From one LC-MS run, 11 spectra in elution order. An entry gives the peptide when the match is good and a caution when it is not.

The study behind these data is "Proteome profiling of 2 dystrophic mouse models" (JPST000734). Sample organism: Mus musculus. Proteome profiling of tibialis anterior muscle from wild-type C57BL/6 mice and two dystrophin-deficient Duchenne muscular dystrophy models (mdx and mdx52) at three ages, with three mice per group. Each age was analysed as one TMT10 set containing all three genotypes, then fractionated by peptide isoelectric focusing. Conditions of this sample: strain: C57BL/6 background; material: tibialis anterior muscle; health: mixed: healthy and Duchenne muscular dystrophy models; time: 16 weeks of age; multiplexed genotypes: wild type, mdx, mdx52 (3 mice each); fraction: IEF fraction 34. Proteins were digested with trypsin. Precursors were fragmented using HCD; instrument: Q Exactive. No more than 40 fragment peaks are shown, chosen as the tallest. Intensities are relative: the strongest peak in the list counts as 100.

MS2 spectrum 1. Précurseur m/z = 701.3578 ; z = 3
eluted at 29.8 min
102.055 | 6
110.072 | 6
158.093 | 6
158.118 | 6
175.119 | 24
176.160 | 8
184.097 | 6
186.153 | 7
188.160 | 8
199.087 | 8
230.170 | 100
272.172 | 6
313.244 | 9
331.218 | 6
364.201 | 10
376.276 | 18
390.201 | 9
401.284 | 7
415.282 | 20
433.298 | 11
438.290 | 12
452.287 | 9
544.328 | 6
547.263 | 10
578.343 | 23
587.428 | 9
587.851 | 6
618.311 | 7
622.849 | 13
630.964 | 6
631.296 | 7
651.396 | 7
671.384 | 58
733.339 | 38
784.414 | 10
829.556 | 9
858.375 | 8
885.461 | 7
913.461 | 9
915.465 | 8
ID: [TMT6plex]-TQSK[TMT6plex]PEDEAD[Dehydrated]EWAR, probability 0.30
Measured neutral mass: 2101.052 Da
Peak assignments:
m/z 102.055: Imm-E
m/z 158.093: y1-NH3
m/z 175.119: y1
m/z 230.170: whole tag
m/z 331.218: b1
m/z 452.287: b4²⁺
m/z 622.849: b7²⁺
m/z 858.375: y7

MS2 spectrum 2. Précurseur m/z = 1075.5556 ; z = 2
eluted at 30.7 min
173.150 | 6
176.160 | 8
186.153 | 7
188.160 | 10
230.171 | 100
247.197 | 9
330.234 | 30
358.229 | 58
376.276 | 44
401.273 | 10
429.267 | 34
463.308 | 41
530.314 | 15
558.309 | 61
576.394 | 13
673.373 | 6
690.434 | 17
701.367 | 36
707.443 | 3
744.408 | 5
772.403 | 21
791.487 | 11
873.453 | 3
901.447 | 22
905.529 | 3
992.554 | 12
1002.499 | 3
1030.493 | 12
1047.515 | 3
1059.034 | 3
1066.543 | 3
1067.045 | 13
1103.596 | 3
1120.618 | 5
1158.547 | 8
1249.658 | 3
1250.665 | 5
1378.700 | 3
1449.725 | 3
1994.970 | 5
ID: [TMT6plex]-QAEE[Methyl]AEEQSNTNLSK[TMT6plex], probability 0.90
Elemental formula: C83[13C]8H150N22[15N]2O35
Intensity explained: 91%
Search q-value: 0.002
Measured neutral mass: 2149.097 Da
Peak assignments:
m/z 230.171: whole tag
m/z 330.234: a1
m/z 358.229: b1
m/z 376.276: y1
m/z 401.273: a2
m/z 429.267: b2
m/z 463.308: y2
m/z 530.314: a3
m/z 558.309: b3
m/z 576.394: y3
m/z 673.373: a4
m/z 690.434: y4
m/z 701.367: b4
m/z 744.408: a5
m/z 772.403: b5
m/z 791.487: y5
m/z 873.453: a6
m/z 901.447: b6
m/z 905.529: y6
m/z 992.554: y7
m/z 1002.499: a7
m/z 1030.493: b7
m/z 1066.543: p-H2O²⁺
m/z 1067.045: p-NH3²⁺
m/z 1103.596: y8-NH3
m/z 1120.618: y8
m/z 1158.547: b8
m/z 1249.658: y9
m/z 1378.700: y10
m/z 1449.725: y11

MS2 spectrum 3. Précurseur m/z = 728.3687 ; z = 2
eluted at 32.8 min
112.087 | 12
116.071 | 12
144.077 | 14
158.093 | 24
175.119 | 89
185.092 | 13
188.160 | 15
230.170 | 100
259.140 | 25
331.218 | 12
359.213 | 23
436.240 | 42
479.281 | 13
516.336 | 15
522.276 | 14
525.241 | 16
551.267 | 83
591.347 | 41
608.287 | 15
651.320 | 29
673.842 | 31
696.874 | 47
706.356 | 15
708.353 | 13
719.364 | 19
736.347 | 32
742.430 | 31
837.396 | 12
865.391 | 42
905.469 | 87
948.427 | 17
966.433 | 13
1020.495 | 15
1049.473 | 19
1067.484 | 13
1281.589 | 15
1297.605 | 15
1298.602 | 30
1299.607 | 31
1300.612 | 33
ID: unassigned
Measured neutral mass: 1454.723 Da

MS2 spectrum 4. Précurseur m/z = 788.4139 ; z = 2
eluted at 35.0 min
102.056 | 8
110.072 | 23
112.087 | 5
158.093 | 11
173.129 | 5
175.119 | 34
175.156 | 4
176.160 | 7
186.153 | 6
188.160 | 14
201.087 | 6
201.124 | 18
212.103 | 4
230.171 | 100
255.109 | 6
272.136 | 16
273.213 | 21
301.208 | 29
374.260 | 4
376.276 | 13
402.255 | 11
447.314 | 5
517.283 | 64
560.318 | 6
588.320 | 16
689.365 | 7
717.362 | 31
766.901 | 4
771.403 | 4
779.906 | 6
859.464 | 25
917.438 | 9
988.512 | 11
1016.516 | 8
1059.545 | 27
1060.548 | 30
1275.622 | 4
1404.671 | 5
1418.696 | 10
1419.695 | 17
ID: no confident match
Measured neutral mass: 1574.813 Da

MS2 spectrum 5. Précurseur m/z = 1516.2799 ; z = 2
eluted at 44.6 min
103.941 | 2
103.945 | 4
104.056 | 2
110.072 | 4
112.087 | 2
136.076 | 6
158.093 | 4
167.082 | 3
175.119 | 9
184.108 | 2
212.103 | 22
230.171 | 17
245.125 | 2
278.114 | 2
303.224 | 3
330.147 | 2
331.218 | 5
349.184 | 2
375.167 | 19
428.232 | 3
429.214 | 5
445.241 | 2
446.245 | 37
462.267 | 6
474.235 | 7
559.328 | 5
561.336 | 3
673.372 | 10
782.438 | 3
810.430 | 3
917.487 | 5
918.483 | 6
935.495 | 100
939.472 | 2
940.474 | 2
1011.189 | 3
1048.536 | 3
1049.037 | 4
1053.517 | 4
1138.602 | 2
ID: [TMT6plex]-TDLNHENLK[TMT6plex]GGDDLDPNYVLSSR with an M+1 precursor, probability 0.85
Elemental formula: C124[13C]8H210N34[15N]2O45
Intensity explained: 94%
Measured neutral mass: 3030.545 Da (M+1 peak)
Peak assignments:
m/z 110.072: Imm-H
m/z 112.087: Imm-R-NH3
m/z 136.076: Imm-Y
m/z 158.093: y1-NH3
m/z 175.119: y1
m/z 184.108: internal PN-CO
m/z 212.103: internal PN
m/z 230.171: whole tag
m/z 245.125: y2-NH3
m/z 278.114: internal NY
m/z 303.224: a1
m/z 331.218: b1
m/z 349.184: y3
m/z 375.167: internal PNY
m/z 428.232: b2-H2O
m/z 445.241: y4-NH3
m/z 446.245: b2
m/z 462.267: y4
m/z 474.235: internal PNYV
m/z 559.328: b3
m/z 561.336: y5
m/z 673.372: b4
m/z 782.438: a5
m/z 810.430: b5
m/z 917.487: y8-H2O
m/z 918.483: y8-H2O isotope
m/z 935.495: y8
m/z 939.472: b6
m/z 940.474: b6 isotope
m/z 1048.536: b15²⁺
m/z 1049.037: b15²⁺ isotope
m/z 1053.517: b7

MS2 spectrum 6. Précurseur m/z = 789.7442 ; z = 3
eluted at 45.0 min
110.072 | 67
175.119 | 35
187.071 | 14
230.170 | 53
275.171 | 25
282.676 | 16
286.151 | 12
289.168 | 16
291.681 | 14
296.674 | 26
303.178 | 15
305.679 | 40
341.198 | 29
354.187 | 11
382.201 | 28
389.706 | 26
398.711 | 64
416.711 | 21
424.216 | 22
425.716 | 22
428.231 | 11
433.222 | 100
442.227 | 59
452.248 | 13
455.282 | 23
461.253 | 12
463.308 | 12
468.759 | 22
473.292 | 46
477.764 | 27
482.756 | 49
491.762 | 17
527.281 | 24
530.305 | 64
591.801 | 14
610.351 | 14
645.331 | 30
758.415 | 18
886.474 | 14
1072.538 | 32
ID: [TMT6plex]-K[Succinyl]HADTVAELGEQIDNLQR with an M+1 precursor, probability 0.40
Measured neutral mass: 2366.211 Da (M+1 peak)
Peak assignments:
m/z 110.072: Imm-H
m/z 175.119: y1
m/z 187.071: internal AD
m/z 230.170: whole tag
m/z 286.151: y2-NH3
m/z 289.168: b2-H2O²⁺
m/z 303.178: y2
m/z 382.201: b4-H2O²⁺
m/z 530.305: y4
m/z 645.331: y5
m/z 758.415: y6
m/z 886.474: y7
m/z 1072.538: y9

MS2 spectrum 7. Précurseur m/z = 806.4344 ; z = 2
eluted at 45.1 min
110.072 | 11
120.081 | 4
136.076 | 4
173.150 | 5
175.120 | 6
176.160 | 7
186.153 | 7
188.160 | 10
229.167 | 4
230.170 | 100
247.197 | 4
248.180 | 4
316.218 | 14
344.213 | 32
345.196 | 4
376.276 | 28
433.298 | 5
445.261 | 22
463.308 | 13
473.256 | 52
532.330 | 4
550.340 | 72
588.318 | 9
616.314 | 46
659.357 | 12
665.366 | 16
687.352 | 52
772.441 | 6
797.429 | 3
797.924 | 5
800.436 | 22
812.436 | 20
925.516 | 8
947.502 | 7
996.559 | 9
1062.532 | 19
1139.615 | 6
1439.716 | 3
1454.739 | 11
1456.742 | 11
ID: [TMT6plex]-NEE[Methyl]AIFDSSK[TMT6plex], probability 0.90
Elemental formula: C65[13C]8H116N14[15N]2O24
Intensity explained: 86%
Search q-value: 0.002
Measured neutral mass: 1610.854 Da
Peak assignments:
m/z 120.081: Imm-F
m/z 230.170: whole tag
m/z 316.218: a1
m/z 344.213: b1
m/z 376.276: y1
m/z 445.261: a2
m/z 463.308: y2
m/z 473.256: b2
m/z 532.330: y3-H2O
m/z 550.340: y3
m/z 588.318: a3
m/z 616.314: b3
m/z 659.357: a4
m/z 665.366: y4
m/z 687.352: b4
m/z 772.441: a5
m/z 797.429: p-H2O²⁺
m/z 797.924: p-NH3²⁺
m/z 800.436: b5
m/z 812.436: y5
m/z 925.516: y6
m/z 947.502: b6
m/z 996.559: y7
m/z 1062.532: b7
m/z 1139.615: y8

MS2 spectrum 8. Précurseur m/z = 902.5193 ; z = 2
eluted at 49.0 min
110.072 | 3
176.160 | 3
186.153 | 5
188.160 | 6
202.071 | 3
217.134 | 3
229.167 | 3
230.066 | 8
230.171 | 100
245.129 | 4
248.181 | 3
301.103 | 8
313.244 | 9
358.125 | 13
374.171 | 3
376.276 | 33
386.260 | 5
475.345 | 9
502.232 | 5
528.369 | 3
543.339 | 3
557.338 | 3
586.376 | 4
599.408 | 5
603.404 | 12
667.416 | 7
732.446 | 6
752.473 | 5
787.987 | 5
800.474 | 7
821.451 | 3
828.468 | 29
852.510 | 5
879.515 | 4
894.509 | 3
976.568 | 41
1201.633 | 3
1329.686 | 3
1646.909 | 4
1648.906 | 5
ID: [TMT6plex]-EAGLK[Succinyl]PFEQVK[TMT6plex], probability 0.85
Elemental formula: C77[13C]8H136N16[15N]2O24
Intensity explained: 68%
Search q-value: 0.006
Measured neutral mass: 1803.024 Da
Peak assignments:
m/z 230.171: whole tag
m/z 374.171: internal PFE
m/z 376.276: y1
m/z 475.345: y2
m/z 502.232: internal PFEQ
m/z 586.376: y3-NH3
m/z 603.404: y3
m/z 732.446: y4
m/z 800.474: a5
m/z 828.468: b5
m/z 879.515: y5
m/z 976.568: y6
m/z 1201.633: b8
m/z 1329.686: b9

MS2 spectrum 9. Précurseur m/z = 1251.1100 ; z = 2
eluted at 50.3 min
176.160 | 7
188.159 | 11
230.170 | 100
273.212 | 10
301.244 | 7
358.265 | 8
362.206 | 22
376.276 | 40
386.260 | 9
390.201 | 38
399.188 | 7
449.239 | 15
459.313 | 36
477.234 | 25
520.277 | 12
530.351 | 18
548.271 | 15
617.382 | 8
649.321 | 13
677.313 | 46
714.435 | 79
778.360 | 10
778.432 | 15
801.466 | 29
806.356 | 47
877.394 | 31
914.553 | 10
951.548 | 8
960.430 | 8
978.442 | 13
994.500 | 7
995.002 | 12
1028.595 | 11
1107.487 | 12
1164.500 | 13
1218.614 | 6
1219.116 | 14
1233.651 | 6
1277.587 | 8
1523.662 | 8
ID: [TMT6plex]-C[Carbamidomethyl]SAEEATEGLMN[Deamidated]LSPSAM[Oxidation]K[TMT6plex], probability 0.40; alternatively [TMT6plex]-C[Carbamidomethyl]SAEEATEGLMNLSPSAM[Oxidation]K[TMT6plex] with an M+1 precursor, probability 0.40
A deamidated peptide is hard to tell from a heavier isotope of the unmodified one.
Measured neutral mass: 2500.205 Da
Peak assignments, assuming the first:
m/z 230.170: whole tag
m/z 358.265: y1-H2O
m/z 362.206: a1
m/z 376.276: y1
m/z 390.201: b1
m/z 449.239: a2
m/z 459.313: y2-CH4SO
m/z 477.234: b2
m/z 520.277: a3
m/z 530.351: y3-CH4SO
m/z 548.271: b3
m/z 617.382: y4-CH4SO
m/z 649.321: a4
m/z 677.313: b4
m/z 714.435: y5-CH4SO
m/z 778.360: a5
m/z 778.432: y5
m/z 801.466: y6-CH4SO
m/z 806.356: b5
m/z 877.394: b6
m/z 914.553: y7-CH4SO
m/z 960.430: b7-H2O
m/z 978.442: b7
m/z 1107.487: b8
m/z 1164.500: b9
m/z 1277.587: b10
m/z 1523.662: b12

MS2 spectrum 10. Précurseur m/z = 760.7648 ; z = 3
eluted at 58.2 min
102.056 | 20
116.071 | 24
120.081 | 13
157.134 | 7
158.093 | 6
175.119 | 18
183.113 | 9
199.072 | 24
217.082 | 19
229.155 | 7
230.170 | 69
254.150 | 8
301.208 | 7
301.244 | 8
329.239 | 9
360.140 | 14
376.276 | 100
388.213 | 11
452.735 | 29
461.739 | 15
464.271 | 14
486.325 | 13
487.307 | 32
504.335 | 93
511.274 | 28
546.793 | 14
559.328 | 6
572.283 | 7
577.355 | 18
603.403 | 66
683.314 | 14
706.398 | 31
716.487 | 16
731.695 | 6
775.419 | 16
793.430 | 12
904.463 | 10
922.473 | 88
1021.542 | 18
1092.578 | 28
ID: [TMT6plex]-AYLESEVAISEE[Methyl]LVQK[TMT6plex], probability 0.45; alternatively [TMT6plex]-AYLESEVAISE[Methyl]ELVQK[TMT6plex], probability 0.45
Positional isomers that this scan does not fully resolve.
Measured neutral mass: 2279.273 Da
Peak assignments, assuming the first:
m/z 102.056: Imm-E
m/z 199.072: internal ES-H2O
m/z 217.082: internal ES
m/z 230.170: whole tag
m/z 301.208: b1
m/z 360.140: internal SEE[Methyl]
m/z 376.276: y1
m/z 464.271: b2
m/z 486.325: y2-H2O
m/z 487.307: y2-NH3
m/z 504.335: y2
m/z 577.355: b3
m/z 603.403: y3
m/z 706.398: b4
m/z 716.487: y4
m/z 775.419: b5-H2O
m/z 793.430: b5
m/z 904.463: b6-H2O
m/z 922.473: b6
m/z 1021.542: b7
m/z 1092.578: b8

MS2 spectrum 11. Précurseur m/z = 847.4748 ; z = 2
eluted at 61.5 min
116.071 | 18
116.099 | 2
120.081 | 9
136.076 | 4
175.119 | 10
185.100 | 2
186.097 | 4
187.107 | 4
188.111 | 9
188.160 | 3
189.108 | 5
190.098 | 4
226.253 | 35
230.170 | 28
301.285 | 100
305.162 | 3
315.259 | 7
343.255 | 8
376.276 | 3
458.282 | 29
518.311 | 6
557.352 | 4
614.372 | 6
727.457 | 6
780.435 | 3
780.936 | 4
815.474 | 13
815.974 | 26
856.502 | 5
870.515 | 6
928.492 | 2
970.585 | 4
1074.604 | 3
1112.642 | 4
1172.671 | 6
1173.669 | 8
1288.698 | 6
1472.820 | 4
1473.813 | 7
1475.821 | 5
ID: [TMT6plex]-LDVGLE[Methyl]LEM[Oxidation]LFR, probability 0.50; alternatively [TMT6plex]-LDVGLELE[Methyl]M[Oxidation]LFR, probability 0.35
Positional isomers that this scan does not fully resolve.
Measured neutral mass: 1692.935 Da
Peak assignments, assuming the first:
m/z 120.081: Imm-F
m/z 175.119: y1
m/z 230.170: whole tag
m/z 305.162: y2-NH3
m/z 315.259: a1
m/z 343.255: b1
m/z 458.282: b2
m/z 518.311: y4-CH4SO
m/z 557.352: b3
m/z 614.372: b4
m/z 727.457: b5
m/z 815.474: p-CH4SO²⁺
m/z 815.974: p-CH4SO²⁺ isotope
m/z 870.515: b6
m/z 1112.642: b8
m/z 1172.671: y10-CH4SO
m/z 1173.669: y10-CH4SO isotope